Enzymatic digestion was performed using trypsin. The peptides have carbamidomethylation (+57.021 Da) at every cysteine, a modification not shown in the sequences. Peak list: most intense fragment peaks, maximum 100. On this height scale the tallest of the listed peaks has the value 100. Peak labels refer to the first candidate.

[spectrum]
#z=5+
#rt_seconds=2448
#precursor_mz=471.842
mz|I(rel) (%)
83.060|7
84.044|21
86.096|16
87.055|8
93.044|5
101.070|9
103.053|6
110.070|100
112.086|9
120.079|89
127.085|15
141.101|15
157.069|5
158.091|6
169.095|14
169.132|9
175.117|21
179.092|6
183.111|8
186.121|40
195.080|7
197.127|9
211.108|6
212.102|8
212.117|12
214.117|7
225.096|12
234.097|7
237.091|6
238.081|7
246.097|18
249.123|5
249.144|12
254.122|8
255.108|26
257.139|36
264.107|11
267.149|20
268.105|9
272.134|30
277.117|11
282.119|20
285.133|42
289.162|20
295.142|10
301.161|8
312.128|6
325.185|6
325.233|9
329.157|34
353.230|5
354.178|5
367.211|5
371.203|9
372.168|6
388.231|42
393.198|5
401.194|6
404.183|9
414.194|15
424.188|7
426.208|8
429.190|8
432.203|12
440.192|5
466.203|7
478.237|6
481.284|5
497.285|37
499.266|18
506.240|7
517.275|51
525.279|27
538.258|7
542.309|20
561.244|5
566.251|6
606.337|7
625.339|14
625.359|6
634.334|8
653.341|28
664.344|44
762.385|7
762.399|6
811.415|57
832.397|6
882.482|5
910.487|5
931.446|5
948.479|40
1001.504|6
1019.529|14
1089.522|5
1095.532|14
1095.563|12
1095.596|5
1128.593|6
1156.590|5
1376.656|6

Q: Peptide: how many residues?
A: The peptide has 20 residues.

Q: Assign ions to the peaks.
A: 110.07: immonium H, 120.08: immonium F, 811.42: y6, 517.28: y4, 664.34: y5, 388.23: y3, 285.13: internal HF, 186.12: a2, 948.48: y7, 257.14: internal HF-CO, 329.16: internal GDR, 272.13: y2-NH3, 84.04: immonium E-H2O, 175.12: y1, 282.12: internal GSH, 267.15: internal FF-CO, 289.16: y2, 499.27: y4-H2O, 86.10: immonium L/I, 1095.53: y8, 1019.53: b10-NH3, 432.20: internal FHF, 225.10: internal SH, 264.11: internal GSH-H2O, 277.12: internal FE, 295.14: internal FF, 371.20: y3-NH3, 101.07: immonium Q, 112.09: immonium R-NH3, 197.13: internal PV, 169.13: internal PV-CO, 87.06: a1, 429.19: internal GSHF, 426.21: internal GDRP, 424.19: internal FFE, 214.12: b2, 372.17: internal SHF, 158.09: y1-NH3, 1376.66: y11, 325.19: internal PVQ, 249.12: internal FE-CO, 561.24: internal HFFE, 931.45: y7-NH3, 353.23: internal RPV, 481.28: internal RPVQ

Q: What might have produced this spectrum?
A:
#1 NVGDRPVQIGSHFHFFEVNR	almost certain

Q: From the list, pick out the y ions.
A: y1, y2, y3, y4, y5, y6, y7, y8 and y11.

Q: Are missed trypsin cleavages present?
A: Count: 0.